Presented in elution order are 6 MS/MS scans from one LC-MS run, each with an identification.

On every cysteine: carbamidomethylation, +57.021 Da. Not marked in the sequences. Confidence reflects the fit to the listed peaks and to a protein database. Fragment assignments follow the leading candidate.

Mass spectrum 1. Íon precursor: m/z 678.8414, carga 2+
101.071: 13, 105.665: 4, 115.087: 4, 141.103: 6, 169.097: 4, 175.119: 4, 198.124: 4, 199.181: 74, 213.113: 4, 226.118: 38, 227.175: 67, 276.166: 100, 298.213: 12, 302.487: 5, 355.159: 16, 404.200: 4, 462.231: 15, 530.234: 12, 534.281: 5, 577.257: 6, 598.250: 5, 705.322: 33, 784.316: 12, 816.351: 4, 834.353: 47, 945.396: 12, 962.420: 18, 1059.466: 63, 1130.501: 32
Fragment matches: 101.071 immonium Q, 141.103 AP-CO internal, 169.097 AP internal, 175.119 y1, 198.124 PQ-CO internal, 199.181 a2, 226.118 PQ internal, 227.175 b2, 276.166 y2, 298.213 b3, 355.159 PQE internal, 462.231 y4, 530.234 y10++, 577.257 y5, 598.250 PQEGAD internal, 705.322 y7, 816.351 y8-H2O, 834.353 y8, 945.396 y9-NH3, 962.420 y9, 1059.466 y10, 1130.501 y11
Peptide call: LIAPQEGADADTR (99%)
Mass error: +0.1 ppm
Neutral mass: 1355.668 Da
Order not fixed by the main ion series: G7-A8, A10-D11

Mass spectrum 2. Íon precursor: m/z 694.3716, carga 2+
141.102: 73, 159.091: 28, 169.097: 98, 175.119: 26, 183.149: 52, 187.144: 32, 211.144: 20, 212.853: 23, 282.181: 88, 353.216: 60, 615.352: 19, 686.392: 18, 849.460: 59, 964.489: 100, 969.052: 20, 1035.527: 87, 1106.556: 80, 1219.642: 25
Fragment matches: 141.102 a2, 169.097 b2, 175.119 y1, 183.149 PL-CO internal, 211.144 PL internal, 282.181 b3, 353.216 b4, 615.352 y5, 686.392 y6, 849.460 y7, 964.489 y8, 1035.527 y9, 1106.556 y10, 1219.642 y11
Peptide call: APLAADYAAQLQR (99%)
Mass error: +2.2 ppm
Neutral mass: 1386.729 Da
Order not fixed by the main ion series: A1-P2, A9-Q12

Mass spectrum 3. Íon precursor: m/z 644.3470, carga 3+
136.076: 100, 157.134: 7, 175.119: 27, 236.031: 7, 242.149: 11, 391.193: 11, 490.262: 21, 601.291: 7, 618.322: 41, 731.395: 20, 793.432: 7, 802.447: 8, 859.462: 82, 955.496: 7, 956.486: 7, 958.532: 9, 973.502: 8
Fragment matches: 136.076 immonium Y, 175.119 y1, 242.149 IQ internal, 391.193 y3, 490.262 y4, 601.291 y5-NH3, 618.322 y5, 802.447 y7, 859.462 y8, 955.496 b9-H2O, 958.532 y9, 973.502 b9
Peptide call: ELKLPGDGYVGAIQVSER (90%)
Mass error: +1.6 ppm
Neutral mass: 1930.019 Da
Order not fixed by the main ion series: E1-Y9, A12-I13, S16-E17

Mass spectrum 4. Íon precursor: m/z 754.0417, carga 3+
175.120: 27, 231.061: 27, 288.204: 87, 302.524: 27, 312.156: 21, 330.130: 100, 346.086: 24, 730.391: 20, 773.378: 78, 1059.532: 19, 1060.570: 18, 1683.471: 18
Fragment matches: 175.120 y1, 231.061 b2, 288.204 y2, 330.130 b3, 773.378 y7, 1059.532 y10
Peptide call: DDVLGVFGDPSVTGKPTGDDLR (90%)
Mass error: +0.6 ppm
Neutral mass: 2259.103 Da
Order not fixed by the main ion series: L4-V12, T13-K15, P16-D20

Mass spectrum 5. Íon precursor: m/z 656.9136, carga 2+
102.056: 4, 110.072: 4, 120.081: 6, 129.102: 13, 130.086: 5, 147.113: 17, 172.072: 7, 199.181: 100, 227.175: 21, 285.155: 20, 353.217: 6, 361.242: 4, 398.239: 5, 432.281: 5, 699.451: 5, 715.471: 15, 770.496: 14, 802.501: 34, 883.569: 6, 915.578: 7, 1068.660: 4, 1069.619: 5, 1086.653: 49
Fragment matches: 129.102 y1-H2O, 130.086 y1-NH3, 147.113 y1, 172.072 GN internal, 199.181 a2, 227.175 b2, 285.155 IGN internal, 361.242 y3, 398.239 b4, 432.281 y4, 715.471 y7, 802.501 y8, 915.578 y9, 1069.619 y11-NH3, 1086.653 y11
Peptide call: LIGNLSGLLATLK (99%)
Mass error: +0.0 ppm
Neutral mass: 1311.813 Da
Order not fixed by the main ion series: G3-N4, G7-L9, T11-L12

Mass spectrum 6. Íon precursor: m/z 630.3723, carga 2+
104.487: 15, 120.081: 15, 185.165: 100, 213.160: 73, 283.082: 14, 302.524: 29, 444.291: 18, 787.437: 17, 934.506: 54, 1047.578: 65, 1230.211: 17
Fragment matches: 120.081 immonium F, 185.165 a2, 213.160 b2, 444.291 y4, 787.437 y7, 934.506 y8, 1047.578 y9
Peptide call: IVLFDLDGVIR (90%)
Mass error: +1.2 ppm
Neutral mass: 1258.730 Da
Order not fixed by the main ion series: I1-V2, D5-D7, G8-R11

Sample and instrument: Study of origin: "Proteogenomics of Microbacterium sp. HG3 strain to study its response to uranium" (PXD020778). Sample organism: Microbacterium sp. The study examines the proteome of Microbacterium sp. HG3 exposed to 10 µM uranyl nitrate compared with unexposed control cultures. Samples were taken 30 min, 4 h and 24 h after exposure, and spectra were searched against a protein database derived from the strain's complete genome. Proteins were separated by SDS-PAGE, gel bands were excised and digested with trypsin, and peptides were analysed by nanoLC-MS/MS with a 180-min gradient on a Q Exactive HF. Sample conditions: strain: HG3. The proteins were cleaved with trypsin. Note that the instrument was Q Exactive HF.